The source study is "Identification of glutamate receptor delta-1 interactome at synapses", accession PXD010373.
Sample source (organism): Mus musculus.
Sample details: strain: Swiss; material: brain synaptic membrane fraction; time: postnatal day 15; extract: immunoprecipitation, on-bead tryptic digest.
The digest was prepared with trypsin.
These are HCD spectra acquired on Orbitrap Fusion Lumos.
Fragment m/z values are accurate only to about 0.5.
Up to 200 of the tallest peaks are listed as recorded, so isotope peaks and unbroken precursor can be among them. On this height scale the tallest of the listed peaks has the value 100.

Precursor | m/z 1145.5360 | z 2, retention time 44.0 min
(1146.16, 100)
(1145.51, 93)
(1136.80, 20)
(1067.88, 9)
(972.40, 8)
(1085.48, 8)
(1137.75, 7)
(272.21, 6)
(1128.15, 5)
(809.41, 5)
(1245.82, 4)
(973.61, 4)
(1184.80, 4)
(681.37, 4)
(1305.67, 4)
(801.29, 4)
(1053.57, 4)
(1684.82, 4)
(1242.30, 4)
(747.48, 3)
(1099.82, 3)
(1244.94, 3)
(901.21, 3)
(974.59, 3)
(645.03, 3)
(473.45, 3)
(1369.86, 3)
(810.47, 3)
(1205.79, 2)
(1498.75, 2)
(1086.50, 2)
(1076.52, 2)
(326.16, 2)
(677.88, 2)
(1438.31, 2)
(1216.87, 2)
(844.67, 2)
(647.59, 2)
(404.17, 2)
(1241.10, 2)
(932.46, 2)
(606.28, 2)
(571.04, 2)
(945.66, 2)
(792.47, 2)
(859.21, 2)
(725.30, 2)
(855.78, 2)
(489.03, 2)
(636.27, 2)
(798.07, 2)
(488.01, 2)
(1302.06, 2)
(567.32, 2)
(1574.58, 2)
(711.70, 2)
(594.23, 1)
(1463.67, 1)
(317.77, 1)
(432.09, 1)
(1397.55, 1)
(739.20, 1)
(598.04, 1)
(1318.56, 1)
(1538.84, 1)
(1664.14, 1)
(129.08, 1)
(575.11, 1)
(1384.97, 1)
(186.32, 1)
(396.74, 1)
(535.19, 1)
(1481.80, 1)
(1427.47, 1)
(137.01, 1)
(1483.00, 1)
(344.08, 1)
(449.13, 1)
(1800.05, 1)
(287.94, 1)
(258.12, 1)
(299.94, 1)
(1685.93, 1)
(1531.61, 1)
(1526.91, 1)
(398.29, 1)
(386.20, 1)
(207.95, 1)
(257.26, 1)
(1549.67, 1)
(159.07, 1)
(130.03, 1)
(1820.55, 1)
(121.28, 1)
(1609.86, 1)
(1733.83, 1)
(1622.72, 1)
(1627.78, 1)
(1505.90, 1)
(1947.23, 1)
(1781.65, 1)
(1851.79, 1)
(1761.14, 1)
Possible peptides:
* GQGTFDGEENAVLYQNYKEK, high
PTMs: none
Formula: C100H148N26O36
Monoisotopic mass: 2289.0550 Da
Error: +1.1 ppm
Cleavages seen: 12 of 19
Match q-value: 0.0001
Species: Mus musculus
Observed mass: 2289.057 Da
Stretches of unproven order: G1-T4, F5-D6, N10-A11, K18-K20
Fragment matches: y1-H2O 129.08, y2-H2O 258.12, b4-H2O 326.16, b4 344.08, y3-H2O 386.20, y3 404.17, y4 567.32, b6 606.28, y5 681.37, y6 809.41, y6 isotope 810.47, y7 972.40, y8 1085.48, y8 isotope 1086.50, precursor-H2O++ 1136.80, y9 1184.80, b13 1318.56, y11 1369.86, b14-H2O 1463.67, y12 1498.75, y13 1627.78, y14 1684.82, y14 isotope 1685.93